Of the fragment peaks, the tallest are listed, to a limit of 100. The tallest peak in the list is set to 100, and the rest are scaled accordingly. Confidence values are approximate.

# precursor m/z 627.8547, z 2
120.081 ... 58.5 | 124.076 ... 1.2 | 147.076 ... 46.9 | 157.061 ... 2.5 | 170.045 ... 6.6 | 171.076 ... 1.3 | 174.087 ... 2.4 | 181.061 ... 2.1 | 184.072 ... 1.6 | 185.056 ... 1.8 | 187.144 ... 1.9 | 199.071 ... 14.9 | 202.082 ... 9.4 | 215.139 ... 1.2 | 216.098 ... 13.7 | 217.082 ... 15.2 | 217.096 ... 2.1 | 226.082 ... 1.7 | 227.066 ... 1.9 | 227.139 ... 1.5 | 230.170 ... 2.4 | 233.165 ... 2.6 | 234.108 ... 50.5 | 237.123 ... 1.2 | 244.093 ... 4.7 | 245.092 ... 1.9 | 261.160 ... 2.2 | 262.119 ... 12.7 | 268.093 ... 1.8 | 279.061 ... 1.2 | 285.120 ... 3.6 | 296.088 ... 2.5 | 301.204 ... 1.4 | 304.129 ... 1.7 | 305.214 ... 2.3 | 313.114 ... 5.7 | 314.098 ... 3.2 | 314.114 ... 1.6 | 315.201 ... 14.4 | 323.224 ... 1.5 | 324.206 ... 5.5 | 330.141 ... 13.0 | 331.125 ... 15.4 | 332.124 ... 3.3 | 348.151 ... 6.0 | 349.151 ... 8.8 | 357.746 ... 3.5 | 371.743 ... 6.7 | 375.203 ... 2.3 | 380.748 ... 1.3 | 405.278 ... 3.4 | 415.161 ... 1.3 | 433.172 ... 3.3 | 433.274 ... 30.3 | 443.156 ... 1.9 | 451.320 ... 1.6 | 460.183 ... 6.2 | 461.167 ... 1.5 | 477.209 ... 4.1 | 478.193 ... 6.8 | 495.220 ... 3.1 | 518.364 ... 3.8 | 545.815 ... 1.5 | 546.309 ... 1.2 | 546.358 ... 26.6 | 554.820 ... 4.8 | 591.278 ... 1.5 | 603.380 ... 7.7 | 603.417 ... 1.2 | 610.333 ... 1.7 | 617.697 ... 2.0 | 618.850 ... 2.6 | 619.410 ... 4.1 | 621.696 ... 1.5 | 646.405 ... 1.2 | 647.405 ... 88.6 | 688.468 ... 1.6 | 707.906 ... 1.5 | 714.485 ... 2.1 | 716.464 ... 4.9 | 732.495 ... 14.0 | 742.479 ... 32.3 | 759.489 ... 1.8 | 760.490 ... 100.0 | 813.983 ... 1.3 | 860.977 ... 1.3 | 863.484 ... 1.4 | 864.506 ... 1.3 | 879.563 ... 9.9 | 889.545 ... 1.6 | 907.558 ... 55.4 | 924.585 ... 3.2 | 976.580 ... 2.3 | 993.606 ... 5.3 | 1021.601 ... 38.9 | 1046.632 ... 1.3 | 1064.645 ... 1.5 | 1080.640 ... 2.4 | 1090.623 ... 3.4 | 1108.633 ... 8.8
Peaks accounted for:
* 147.08 = y1 +Q
* 234.11 = y2 +S
* 348.15 = y3 +N
* 495.22 = y4 +F
* 433.27 = b1 +[TMTpro]-Q
* 546.36 = b2 +L
* 647.41 = b3 +T
* 760.49 = b4 +I
* 907.56 = b5 +F
* 1021.60 = b6 +N
* 1108.63 = b7 +S
* 216.10 = y2-H2O
* 217.08 = y2-NH3
* 330.14 = y3-H2O
* 331.13 = y3-NH3
* 477.21 = y4-H2O
* 478.19 = y4-NH3
* 591.28 = y5-NH3
* 742.48 = b4-H2O
* 889.55 = b5-H2O
* 1090.62 = b7-H2O
* 405.28 = a1
* 518.36 = a2
* 619.41 = a3
* 732.50 = a4
* 879.56 = a5
* 993.61 = a6
* 1080.64 = a7
* 618.85 = precursor-H2O 2+
* 174.09 = int(NS-CO)
* 184.07 = int(NS-H2O)
* 187.14 = int(LT-CO)
* 202.08 = int(NS)
* 215.14 = int(LT)
* 233.17 = int(IF-CO)
* 261.16 = int(IF)
* 262.12 = int(FN)
* 349.15 = int(FNS)
* 375.20 = int(IFN)
* 120.08 = imm(F)
* 305.21 = cleaved tag
Peptide call: [TMTpro]-QLTIFNSQ
Confidence in the match: firm
Other possibilities: none close
Elemental formula: C50[13C]7H92N12[15N]2O17 | Calculated mass: 1253.6940 Da | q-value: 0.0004 | Observed mass: 1253.695 Da | Residues the ladder does not order: none

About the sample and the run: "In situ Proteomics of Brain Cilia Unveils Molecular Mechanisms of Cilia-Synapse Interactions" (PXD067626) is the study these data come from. The material is from Mus musculus. Sample conditions: extract: streptavidin-enriched biotinylated proteins; fraction: fraction 8. Proteolytic enzyme: trypsin. The fragments were produced by HCD.